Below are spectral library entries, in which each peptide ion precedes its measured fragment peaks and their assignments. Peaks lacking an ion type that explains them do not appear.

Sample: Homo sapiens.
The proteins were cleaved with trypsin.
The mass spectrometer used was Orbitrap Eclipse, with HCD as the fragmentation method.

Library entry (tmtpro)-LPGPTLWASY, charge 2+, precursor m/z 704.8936
136.075 42 imm. Y
159.076 22 internal-AS
159.091 582 imm. W
182.081 108 y1
230.128 48 internal-WA-CO
251.102 25 y2-H2O
258.123 51 internal-WA
269.113 92 y2
272.175 21 internal-LW-CO
300.170 34 internal-LW
305.214 112 intact tag
322.139 21 y3-H2O
345.155 25 internal-WAS
353.181 36 internal-PGPT
390.303 159 a1
418.298 999 b1
466.265 44 internal-PGPTL
515.350 23 b2
572.372 253 b3
652.344 16 internal-PGPTLW
742.477 18 a5
752.461 247 b5-H2O
770.471 258 b5
855.560 66 a6
865.544 49 b6-H2O
883.555 305 b6
Conf.: 99%

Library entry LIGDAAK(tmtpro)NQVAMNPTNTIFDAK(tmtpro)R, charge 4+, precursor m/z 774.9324
175.118 326 y1
199.179 720 a2
227.175 197 b2
243.107 168 internal-NQ
244.092 185 internal-GDA
305.213 279 intact tag
315.128 136 internal-GDAA
339.731 343 y3++
357.175 146 internal-IGDA
504.344 178 internal-AK(tmtpro)
544.324 117 b8++
547.349 186 internal-K(tmtpro)N
575.381 143 internal-AAK(tmtpro)
678.454 248 y3
685.388 128 y9++
724.910 107 y10-H2O++
733.915 999 y10++
746.441 116 internal-AK(tmtpro)NQ
781.933 119 y11-H2O++
782.424 129 y11-NH3++
790.936 439 y11++
856.456 681 y12++
876.490 157 y18+++
891.974 856 y13++
940.548 224 y5
941.508 330 y14++
957.513 185 y21+++
973.600 106 b7
1466.819 311 y10
Conf.: 99%

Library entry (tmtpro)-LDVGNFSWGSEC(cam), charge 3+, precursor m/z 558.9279
120.080 529 imm. F
159.091 457 imm. W
172.071 57 internal-GN
179.048 804 y1
217.081 54 internal-SE
235.107 44 internal-FS
244.107 43 internal-WG
246.123 66 internal-SW-CO
274.118 118 internal-SW
290.079 293 y2-H2O
305.213 121 intact tag
313.128 82 internal-SWG-H2O
331.139 110 internal-SWG
377.111 54 y3-H2O
390.303 54 a1
418.297 305 b1
434.133 44 y4-H2O
533.323 999 b2
632.391 254 b3
689.412 366 b4
775.460 62 a5
803.455 464 b5
950.522 98 b6
1019.542 135 b7-H2O
1037.553 93 b7
Conf.: 99%